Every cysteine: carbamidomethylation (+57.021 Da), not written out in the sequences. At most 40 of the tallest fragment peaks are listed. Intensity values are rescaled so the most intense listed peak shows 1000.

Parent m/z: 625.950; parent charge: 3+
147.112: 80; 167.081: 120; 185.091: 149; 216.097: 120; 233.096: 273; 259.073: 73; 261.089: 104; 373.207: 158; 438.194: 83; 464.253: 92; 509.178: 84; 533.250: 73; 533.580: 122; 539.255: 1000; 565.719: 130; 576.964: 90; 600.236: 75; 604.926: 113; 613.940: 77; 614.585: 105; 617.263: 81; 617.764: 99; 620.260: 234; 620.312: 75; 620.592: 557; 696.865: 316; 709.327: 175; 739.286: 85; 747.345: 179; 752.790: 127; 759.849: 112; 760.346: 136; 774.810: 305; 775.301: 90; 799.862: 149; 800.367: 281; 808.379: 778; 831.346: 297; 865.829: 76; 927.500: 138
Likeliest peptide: EMPTSENCPSFALHQK
Confidence: 0.90
Chemical formula: C79H122N22O27S2; Matched intensity: 45%; Bonds covered: 5 of 15; Measured neutral mass: 1874.828 Da
Ion assignments:
- y1, 147.112
- a2, 233.096
- b2, 261.089
- y8(2+), 464.253
- y14(3+), 539.255
- y12(2+), 709.327
- y13(2+), 759.849
- y13(2+) 13C, 760.346
- y14-NH3(2+), 799.862
- y14-NH3(2+) 13C, 800.367
- y14(2+), 808.379
- y8, 927.500

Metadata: Experimental condition: run type: standard. The method of fragmentation was HCD. Material: synthetic peptides.